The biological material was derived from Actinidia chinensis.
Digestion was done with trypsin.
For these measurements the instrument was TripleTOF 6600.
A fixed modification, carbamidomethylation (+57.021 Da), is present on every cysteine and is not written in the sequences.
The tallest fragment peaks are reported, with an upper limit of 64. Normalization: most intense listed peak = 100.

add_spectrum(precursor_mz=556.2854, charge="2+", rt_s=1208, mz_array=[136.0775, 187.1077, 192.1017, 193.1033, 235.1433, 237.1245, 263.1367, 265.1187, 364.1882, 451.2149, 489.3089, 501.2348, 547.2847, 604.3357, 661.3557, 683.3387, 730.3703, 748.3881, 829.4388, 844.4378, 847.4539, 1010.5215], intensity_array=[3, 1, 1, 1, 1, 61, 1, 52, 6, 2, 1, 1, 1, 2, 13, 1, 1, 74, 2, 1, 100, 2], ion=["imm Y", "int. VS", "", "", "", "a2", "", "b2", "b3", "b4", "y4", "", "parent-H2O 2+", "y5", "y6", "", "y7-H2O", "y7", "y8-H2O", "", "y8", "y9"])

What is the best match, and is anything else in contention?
{"TYVSGDQLTK": "99%"}